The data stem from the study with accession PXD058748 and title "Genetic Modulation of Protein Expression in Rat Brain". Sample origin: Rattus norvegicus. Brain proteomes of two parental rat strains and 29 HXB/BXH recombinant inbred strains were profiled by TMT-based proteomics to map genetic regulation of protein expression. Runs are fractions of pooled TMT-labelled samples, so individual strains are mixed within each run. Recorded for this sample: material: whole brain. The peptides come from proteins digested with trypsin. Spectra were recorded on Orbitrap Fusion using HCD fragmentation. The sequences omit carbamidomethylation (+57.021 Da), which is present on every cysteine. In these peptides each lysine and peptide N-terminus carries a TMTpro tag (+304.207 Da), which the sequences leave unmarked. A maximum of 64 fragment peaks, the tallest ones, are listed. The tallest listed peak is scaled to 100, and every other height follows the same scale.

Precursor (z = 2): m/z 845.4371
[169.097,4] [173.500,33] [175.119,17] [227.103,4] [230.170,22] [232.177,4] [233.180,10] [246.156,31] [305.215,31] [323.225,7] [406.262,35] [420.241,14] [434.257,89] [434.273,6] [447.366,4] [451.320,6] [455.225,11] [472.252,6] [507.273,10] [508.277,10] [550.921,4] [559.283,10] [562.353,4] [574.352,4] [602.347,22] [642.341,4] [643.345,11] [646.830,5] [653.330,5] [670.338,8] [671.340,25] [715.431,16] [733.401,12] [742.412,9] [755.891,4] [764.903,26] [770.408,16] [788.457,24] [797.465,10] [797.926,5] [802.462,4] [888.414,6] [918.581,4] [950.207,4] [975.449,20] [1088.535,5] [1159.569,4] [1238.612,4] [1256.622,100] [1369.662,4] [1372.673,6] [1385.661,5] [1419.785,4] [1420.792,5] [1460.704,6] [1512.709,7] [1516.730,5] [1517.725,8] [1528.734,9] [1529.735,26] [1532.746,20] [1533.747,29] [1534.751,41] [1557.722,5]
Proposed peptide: EPAISSQNSPEAR
Estimated confidence: very strong
Runners-up: none
Modifications: only the fixed ones
Formula: C64[13C]7H117N19[15N]2O26
Theoretical neutral mass: 1688.8654 Da
Explained intensity: 47%
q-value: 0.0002
Protein: Transcription elongation factor A protein 1 (Tcea1, Q4KLL0)
Residues the ladder does not order: S6-N8, P10-E11
Peak annotations:
- 175.12: y1
- 246.16: y2
- 472.25: y4
- 559.28: y5
- 888.41: y8
- 975.45: y9
- 1088.54: y10
- 1159.57: y11
- 1256.62: y12
- 434.26: b1
- 602.35: b3
- 715.43: b4
- 802.46: b5
- 455.23: y4-17
- 1238.61: y12-18
- 406.26: a1
- 574.35: a3
- 169.10: internal PA
- 227.10: internal PE
- 305.22: cleaved tag